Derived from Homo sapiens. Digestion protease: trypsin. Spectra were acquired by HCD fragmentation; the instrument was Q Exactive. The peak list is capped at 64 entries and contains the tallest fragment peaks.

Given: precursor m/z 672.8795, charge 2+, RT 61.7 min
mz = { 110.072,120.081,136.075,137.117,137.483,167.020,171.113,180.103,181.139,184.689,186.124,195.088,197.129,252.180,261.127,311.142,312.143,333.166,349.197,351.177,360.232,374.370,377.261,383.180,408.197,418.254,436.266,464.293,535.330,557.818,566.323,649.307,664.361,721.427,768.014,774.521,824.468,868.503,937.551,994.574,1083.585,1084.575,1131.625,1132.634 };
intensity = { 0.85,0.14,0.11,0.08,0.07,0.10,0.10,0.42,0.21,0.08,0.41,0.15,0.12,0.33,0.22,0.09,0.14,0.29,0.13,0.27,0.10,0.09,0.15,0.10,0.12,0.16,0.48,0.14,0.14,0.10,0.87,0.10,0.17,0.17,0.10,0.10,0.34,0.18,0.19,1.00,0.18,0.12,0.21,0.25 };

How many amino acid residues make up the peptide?
The peptide is 12 residues long.

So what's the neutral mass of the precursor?
1343.744 Da. Working: subtract the proton mass 1.00728 from the m/z, then multiply by 2.

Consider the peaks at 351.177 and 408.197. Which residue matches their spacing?
The residue mass of glycine (G) is 57.021, which matches the gap of 57.020.

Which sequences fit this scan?
#1 NVHGINFVSPVR(+6.02), near certain, 99%

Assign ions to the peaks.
[(110.072, "imm. H"), (120.081, "imm. F"), (171.113, "int GI"), (181.139, "y(1)"), (186.124, "a(2)"), (195.088, "int HG"), (197.129, "int PV"), (333.166, "b(3)-H2O"), (351.177, "b(3)"), (360.232, "y(3)-NH3"), (377.261, "y(3)"), (408.197, "b(4)"), (464.293, "y(4)"), (557.818, "y(10)-NH3 2+"), (566.323, "y(10) 2+"), (664.361, "precursor-NH3 2+"), (824.468, "y(7)"), (937.551, "y(8)"), (994.574, "y(9)"), (1131.625, "y(10)"), (1132.634, "y(10) iso1")]